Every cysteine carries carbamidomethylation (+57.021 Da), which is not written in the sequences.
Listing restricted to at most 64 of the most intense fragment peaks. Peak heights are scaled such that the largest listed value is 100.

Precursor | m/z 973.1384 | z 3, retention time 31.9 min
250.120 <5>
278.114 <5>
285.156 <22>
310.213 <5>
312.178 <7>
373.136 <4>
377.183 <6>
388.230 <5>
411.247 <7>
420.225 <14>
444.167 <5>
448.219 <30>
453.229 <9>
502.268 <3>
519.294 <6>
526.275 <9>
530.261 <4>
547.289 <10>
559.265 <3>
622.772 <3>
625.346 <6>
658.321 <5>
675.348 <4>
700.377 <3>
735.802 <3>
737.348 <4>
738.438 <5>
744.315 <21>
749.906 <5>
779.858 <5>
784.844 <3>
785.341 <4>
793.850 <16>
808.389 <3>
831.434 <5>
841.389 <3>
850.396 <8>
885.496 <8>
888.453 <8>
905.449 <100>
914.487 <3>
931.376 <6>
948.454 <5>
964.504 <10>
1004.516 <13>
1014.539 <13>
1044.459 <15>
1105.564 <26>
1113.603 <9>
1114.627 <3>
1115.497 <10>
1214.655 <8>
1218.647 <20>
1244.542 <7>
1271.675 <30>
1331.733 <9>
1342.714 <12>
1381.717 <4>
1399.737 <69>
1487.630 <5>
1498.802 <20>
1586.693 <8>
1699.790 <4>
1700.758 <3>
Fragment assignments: 388.23 y_4, 808.39 y_8, 905.45 y_9 +P, 453.23 y_9^2+, 1004.52 y_10 +V, 1105.56 y_11 +T, 1218.65 y_12 +I, 1331.73 y_13 +I, 931.38 b_8, 1044.46 b_9 +L, 1115.50 b_10 +A, 1244.54 b_11 +E, 622.77 b_11^2+, 1487.63 b_13 +QD, 744.32 b_13^2+, 1586.69 b_14 +V, 793.85 b_14^2+, 1699.79 b_15 +I, 850.40 b_15^2+, 735.80 b_13-NH3^2+, 784.84 b_14-H2O^2+, 785.34 b_14-NH3^2+, 841.39 b_15-H2O^2+, 948.45 b_17-H2O^2+, 373.14 internal EQD
Putative peptide: EREESDNALAEQDVIITVPASFDAAAR
Conf.: very likely, 90%
Could also be: nothing close
PTMs: none
Explained intensity: 45%
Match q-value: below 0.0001
Protein match: Heat shock protein 70 family protein (MXAN_5322, Q1D1K1)
Residues: 151-177
Species: Myxococcus xanthus
Neutral mass: 2916.393 Da
Order not fixed by the main ion series: E1-A8, Q12-D13, A20-D23, A24-R27

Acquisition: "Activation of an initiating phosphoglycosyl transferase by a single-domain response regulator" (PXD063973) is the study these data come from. The analysed material came from Myxococcus xanthus DK 1622. Recorded for this sample: strain: DK1622 background; material: cells. Proteolysis was carried out with trypsin. MS2 spectra: HCD, acquired on Orbitrap Exploris 480.